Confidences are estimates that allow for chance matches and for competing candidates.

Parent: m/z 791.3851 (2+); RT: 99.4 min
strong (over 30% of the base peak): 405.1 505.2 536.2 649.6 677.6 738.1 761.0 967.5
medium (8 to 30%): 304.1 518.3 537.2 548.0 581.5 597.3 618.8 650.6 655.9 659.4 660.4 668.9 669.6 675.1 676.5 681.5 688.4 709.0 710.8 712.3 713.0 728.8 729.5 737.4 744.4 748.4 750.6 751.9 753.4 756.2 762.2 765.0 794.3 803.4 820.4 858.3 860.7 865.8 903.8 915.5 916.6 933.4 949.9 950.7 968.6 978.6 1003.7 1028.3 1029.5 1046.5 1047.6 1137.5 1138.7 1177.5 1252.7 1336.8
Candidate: DLTDGLM[Oxidation]K[Carbamyl]IMTER, probability 0.90
Molecular formula: C64H112N18O24S2
Theoretical neutral mass: 1580.7538 Da
Matched intensity: 46%
Backbone bonds with an ion: 9 of 12
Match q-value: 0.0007
Measured neutral mass: 1580.756 Da
Fragment annotation: 304.1 = y2, 405.1 = y3, 536.2 = y4, 537.2 = y4 isotope, 597.3 = b6-H2O, 649.6 = y5, 650.6 = y5 isotope, 677.6 = y11^2+, 744.4 = b7-H2O, 762.2 = b7, 803.4 = y6-NH3, 820.4 = y6, 915.5 = b8-H2O, 933.4 = b8, 967.5 = y7, 968.6 = y7 isotope, 1029.5 = b9-NH3, 1046.5 = b9, 1047.6 = b9 isotope, 1137.5 = y9, 1138.7 = y9 isotope, 1177.5 = b10, 1252.7 = y10

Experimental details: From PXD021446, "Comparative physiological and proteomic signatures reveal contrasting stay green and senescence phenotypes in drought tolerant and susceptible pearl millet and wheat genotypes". Species listed for the study: Triticum aestivum and [Pennisetum] glaucum subsp. monodii. Digestion protease: trypsin. How were the spectra acquired? On LTQ Orbitrap Elite, using CID. Fragment masses are of low resolution, good to about 0.5 m/z.